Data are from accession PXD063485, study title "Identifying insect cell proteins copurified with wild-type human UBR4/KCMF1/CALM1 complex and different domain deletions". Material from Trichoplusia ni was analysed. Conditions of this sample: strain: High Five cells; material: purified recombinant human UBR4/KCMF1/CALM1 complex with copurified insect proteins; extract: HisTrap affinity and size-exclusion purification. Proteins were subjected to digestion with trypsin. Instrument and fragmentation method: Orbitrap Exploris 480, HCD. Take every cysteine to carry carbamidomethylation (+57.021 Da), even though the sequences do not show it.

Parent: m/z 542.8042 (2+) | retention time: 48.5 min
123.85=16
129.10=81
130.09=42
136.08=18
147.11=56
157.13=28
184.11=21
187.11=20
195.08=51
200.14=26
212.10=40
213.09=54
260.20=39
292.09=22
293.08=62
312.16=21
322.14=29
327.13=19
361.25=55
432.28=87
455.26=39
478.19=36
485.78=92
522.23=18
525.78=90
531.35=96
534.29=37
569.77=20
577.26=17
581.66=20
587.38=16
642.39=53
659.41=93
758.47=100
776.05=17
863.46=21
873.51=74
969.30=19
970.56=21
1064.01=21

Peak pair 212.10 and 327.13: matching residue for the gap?
The two peaks differ by 115.03; this matches aspartate (D), residue mass 115.03.

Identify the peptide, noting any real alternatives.
#1 NPDVQVATLK, 0.99

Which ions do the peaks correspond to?
y1-H2O 129.10 | y1-NH3 130.09 | y1 147.11 | a2 184.11 | b2-NH3 195.08 | b2 212.10 | internal-PD 213.09 | y2 260.20 | internal-PDV 312.16 | b3 327.13 | y3 361.25 | y4 432.28 | y9^2 485.78 | y5 531.35 | precursor-NH3^2 534.29 | y6-NH3 642.39 | y6 659.41 | y7 758.47 | y8 873.51 | y9 970.56